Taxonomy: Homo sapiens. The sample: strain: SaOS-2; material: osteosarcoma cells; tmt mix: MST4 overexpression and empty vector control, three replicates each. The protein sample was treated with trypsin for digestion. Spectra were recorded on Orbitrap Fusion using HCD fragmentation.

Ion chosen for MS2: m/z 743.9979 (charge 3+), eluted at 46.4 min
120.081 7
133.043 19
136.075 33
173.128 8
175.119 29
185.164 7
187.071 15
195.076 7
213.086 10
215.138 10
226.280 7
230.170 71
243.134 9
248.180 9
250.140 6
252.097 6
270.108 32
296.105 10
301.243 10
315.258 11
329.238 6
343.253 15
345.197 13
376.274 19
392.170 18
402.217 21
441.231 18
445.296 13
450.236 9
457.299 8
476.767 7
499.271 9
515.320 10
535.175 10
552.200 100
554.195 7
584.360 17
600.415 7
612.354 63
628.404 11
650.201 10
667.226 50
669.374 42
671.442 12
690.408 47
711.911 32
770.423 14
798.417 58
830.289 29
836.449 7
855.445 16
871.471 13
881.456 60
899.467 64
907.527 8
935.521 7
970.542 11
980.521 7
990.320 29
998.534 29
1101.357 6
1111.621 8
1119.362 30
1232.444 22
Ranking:
- (tmt)-DGPLGETVLEC(cam)YN(deam)C(cam)GC(cam)R	confident
PTMs: a TMT 6/10/11-plex tag on the N-terminus, carbamidomethylation on C11, deamidation on N13, carbamidomethylation on C14 and carbamidomethylation on C16 | Calculated mass: 2228.9703 Da | Precursor error: +0.7 ppm | Bonds covered: 15 of 16 | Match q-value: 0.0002 | Protein match: Regulator of nonsense transcripts 1 (UPF1, Q92900) | Organism: Homo sapiens | Neutral mass: 2228.972 Da | Order not shown by the fragments: G15-C16
Fragment ions:
- 133.043: imm C(cam)
- 136.075: imm Y
- 175.119: y1
- 187.071: internal GE
- 215.138: internal LE-CO
- 230.170: tag ion
- 243.134: internal LE
- 345.197: b1
- 392.170: y3
- 402.217: b2
- 499.271: b3
- 535.175: y4-NH3
- 552.200: y4
- 584.360: a4
- 612.354: b4
- 650.201: y5-NH3
- 667.226: y5
- 669.374: b5
- 770.423: a6
- 798.417: b6
- 830.289: y6
- 871.471: a7
- 881.456: b7-H2O
- 899.467: b7
- 970.542: a8
- 980.521: b8-H2O
- 990.320: y7
- 998.534: b8
- 1101.357: y8-H2O
- 1111.621: b9
- 1119.362: y8
- 1232.444: y9